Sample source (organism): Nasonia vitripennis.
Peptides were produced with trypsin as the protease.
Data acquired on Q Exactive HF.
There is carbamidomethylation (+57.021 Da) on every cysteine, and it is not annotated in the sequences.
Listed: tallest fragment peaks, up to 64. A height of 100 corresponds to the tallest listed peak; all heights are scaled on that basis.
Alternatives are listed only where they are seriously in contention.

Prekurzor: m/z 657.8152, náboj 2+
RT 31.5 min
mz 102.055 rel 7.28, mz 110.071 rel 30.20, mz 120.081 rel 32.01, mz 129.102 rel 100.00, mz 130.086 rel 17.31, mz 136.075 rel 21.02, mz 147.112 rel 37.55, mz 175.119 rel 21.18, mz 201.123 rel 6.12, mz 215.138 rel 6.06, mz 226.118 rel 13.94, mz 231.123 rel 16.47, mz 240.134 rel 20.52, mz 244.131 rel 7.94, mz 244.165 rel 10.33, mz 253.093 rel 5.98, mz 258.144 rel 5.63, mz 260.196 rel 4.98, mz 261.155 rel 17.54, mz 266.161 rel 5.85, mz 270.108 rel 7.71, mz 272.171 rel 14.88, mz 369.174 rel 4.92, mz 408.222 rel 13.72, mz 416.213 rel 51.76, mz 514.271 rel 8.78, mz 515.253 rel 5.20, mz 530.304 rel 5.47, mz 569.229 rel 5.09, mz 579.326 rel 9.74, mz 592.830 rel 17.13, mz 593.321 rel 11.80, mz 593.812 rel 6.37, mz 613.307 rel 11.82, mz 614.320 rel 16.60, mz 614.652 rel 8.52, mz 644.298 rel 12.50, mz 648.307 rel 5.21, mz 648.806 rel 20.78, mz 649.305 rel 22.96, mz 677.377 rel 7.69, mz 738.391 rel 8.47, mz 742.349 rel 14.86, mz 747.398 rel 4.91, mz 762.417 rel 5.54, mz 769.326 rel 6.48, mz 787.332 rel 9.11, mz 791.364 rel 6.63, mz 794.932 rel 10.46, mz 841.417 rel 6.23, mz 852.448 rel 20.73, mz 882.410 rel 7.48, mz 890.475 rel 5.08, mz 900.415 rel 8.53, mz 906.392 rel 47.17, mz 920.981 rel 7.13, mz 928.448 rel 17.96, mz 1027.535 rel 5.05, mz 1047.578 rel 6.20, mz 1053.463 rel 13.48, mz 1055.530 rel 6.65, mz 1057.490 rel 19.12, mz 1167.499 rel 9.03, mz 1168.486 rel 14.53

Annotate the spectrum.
{"175.119": "y1", "613.307": "y5", "742.349": "y6", "841.417": "y7", "928.448": "y8", "1057.490": "y9", "258.144": "b2", "240.134": "b2-H2O", "369.174": "b3-H2O", "102.055": "a1", "648.806": "parent-H2O 2+", "649.305": "parent-NH3 2+", "120.081": "imm F", "136.075": "imm Y"}

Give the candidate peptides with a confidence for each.
EKESVEGFYAR, 90%
Likely interfering peptide: RATGEEFDFNK/2 at m/z 657.31, with y1 147.112, y2 261.155, y3 408.222, b5 515.253, b6 644.298, b7 791.364, b8 906.392, b9 1053.463, b10 1167.499